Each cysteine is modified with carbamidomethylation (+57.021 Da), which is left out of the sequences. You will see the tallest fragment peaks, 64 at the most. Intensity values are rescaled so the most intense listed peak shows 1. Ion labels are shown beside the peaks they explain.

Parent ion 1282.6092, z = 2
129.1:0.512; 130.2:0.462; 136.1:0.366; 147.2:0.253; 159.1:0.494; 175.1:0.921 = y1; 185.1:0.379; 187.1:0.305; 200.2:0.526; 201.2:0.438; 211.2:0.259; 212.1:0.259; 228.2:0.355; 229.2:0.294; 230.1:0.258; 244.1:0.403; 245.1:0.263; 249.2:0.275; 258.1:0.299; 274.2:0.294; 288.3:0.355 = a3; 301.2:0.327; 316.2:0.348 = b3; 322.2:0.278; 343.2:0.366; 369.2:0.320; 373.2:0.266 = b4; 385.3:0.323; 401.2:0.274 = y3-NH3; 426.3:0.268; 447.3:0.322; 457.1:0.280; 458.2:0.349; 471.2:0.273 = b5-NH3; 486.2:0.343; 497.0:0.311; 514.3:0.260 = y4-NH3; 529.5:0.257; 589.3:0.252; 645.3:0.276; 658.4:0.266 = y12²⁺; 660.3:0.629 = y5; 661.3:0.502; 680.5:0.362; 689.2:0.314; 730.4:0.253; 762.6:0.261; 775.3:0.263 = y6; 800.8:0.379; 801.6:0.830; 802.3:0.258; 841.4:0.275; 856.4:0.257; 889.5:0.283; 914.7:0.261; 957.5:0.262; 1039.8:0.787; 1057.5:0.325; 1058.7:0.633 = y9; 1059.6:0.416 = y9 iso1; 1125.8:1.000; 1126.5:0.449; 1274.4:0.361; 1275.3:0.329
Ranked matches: {"LSDGDFTLDREAADAVLDEINER": 0.90}
Modified residues: none
Share of listed intensity explained: 21%
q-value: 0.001
Protein match: Electron transfer flavoprotein subunit beta (etfB, I7G6A9)
Location: 20-42
Taxon: Mycolicibacterium smegmatis

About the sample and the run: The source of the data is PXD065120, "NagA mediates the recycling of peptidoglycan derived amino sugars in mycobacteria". Origin (species): Mycolicibacterium smegmatis. The sample: material: whole cells; medium: Middlebrook 7H9; time: mid-exponential phase (OD600 0.8); genotype: wild type. Protein digestion was performed with trypsin. Which instrument? Orbitrap Fusion. Low-resolution MS/MS; allow 0.5 m/z on fragment masses.